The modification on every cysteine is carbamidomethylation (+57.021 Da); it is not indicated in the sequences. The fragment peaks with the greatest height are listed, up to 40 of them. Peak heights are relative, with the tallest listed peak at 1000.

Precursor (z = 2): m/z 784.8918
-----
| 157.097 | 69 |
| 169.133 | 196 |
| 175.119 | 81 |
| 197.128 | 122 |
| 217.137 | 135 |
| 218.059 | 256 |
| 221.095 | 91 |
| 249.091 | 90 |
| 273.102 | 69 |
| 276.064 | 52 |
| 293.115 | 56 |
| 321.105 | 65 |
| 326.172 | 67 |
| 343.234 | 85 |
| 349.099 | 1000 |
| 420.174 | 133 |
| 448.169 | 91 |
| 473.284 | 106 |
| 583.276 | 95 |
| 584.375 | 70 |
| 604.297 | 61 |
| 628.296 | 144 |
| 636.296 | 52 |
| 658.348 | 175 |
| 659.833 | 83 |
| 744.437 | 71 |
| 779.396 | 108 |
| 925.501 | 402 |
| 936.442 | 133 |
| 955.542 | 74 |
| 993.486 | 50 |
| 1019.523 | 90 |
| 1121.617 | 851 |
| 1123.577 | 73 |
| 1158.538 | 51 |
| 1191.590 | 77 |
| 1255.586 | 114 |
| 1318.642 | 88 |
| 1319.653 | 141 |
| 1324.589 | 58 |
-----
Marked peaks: b3 at 349.099 | y10 at 1121.617 | y8 at 925.501 | b2 at 218.059 | int. VP-CO at 169.133 | a4 at 420.174 | int. VP at 197.128 | b4 at 448.169 | y3 at 343.234 | y5 at 584.375 | int. VPE at 326.172 | a3 at 321.105
Candidate: CGMVPVPEDQLPVK
Confidence: 0.90
PTMs: only the fixed ones
Chemical formula: C68H113N17O21S2
Precursor error: -3.1 ppm
Share of listed intensity explained: 57%
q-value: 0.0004
Protein: Leucine--tRNA ligase subunit alpha (leuS, O66680)
Species: Aquifex aeolicus
Order not shown by the fragments: C1-G2, P5-V6, P7-D9, Q10-L11, P12-K14

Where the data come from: Sample species: Aquifex aeolicus. Proteins were proteolysed with trypsin. Tandem mass spectra were obtained on Q Exactive by means of HCD fragmentation.